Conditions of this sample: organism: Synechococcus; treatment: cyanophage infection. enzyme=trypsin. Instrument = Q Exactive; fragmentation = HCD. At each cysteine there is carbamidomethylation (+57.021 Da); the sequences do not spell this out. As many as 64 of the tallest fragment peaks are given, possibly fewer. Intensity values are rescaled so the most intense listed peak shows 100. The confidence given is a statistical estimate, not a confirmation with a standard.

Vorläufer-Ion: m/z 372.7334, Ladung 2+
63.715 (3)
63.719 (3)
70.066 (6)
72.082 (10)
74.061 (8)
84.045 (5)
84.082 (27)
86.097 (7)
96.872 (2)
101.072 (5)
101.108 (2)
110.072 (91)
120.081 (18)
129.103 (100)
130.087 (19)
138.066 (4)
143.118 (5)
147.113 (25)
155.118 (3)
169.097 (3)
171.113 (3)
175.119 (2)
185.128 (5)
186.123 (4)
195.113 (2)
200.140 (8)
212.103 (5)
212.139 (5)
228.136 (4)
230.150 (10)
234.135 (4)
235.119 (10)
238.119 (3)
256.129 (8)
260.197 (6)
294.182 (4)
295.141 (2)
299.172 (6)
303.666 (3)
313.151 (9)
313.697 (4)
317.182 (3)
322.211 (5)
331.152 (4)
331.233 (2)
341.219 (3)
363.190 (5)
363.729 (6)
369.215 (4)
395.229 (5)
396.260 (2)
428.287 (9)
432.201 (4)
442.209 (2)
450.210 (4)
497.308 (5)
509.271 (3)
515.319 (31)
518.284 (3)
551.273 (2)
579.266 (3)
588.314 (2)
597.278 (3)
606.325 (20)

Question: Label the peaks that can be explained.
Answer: 147.113 y1; 260.197 y2; 331.233 y3; 428.287 y4; 515.319 y5; 322.211 y6^2; 230.150 b2; 317.182 b3; 129.103 y1-H2O; 130.087 y1-NH3; 497.308 y5-H2O; 313.697 y6-NH3^2; 212.139 b2-H2O; 299.172 b3-H2O; 234.135 b5-H2O^2; 74.061 a1; 363.729 prec-H2O^2; 238.119 int(SPA-H2O); 256.129 int(SPA); 369.215 int(SPAL); 70.066 imm P; 84.082 imm K-NH3; 86.097 imm L/I; 101.108 imm K

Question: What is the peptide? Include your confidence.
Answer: {"TKSPALK": "99%"}

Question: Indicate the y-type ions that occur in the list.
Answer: y1, y2, y3, y4, y5 and y6.

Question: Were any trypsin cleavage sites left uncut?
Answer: Yes; the enzyme missed 1, after K2.

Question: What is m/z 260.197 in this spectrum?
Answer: m/z 260.197 = y2; the last 2 residues (LK), charge 1+.